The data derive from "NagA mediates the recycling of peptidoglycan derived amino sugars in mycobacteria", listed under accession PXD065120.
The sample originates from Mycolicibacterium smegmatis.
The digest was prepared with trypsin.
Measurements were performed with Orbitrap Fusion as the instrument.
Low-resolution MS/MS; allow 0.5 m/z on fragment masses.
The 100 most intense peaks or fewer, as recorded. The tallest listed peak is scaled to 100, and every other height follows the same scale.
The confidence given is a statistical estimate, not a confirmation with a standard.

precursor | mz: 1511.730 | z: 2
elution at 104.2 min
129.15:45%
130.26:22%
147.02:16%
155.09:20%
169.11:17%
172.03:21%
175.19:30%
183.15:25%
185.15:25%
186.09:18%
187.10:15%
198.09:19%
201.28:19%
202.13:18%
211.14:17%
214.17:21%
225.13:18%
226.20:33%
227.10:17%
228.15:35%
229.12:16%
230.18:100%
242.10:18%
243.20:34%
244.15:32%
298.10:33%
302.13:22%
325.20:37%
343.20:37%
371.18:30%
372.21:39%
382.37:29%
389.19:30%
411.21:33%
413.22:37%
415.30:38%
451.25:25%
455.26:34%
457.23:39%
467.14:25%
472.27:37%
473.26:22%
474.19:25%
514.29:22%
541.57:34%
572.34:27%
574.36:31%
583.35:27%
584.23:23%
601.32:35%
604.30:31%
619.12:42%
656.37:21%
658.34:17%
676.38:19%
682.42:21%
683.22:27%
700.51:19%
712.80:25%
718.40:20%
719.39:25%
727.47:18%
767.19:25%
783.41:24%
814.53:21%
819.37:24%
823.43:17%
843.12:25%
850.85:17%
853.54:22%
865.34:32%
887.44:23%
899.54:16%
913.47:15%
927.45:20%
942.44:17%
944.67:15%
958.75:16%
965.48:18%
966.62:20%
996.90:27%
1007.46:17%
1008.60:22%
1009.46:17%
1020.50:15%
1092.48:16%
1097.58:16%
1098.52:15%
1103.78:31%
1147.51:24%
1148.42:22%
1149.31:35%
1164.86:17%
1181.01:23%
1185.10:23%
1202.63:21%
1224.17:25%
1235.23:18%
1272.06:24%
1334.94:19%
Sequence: TQIEEVTNQAVEADYEVHTFVTELEK
Confidence in the match: 99%
Next best: -
PTMs: none; Chemical formula: C132H204N32O49; Cleavages seen: 10 of 25; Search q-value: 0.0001; Protein: Alanine--tRNA ligase (alaS, A0QWQ4); Protein's organism: Mycolicibacterium smegmatis; Observed mass: 3021.445 Da
Peak annotations: 129.15 y1-H2O, 147.02 y1, 230.18 b2, 325.20 b3-H2O, 343.20 b3, 389.19 y3, 455.26 b4-NH3, 472.27 b4, 583.35 b5-H2O, 601.32 b5, 682.42 b6-H2O, 700.51 b6 or y6-H2O, 718.40 y6, 783.41 b7-H2O, 887.44 a8, 966.62 y8, 1097.58 b10-NH3, 1103.78 y9, 1202.63 y10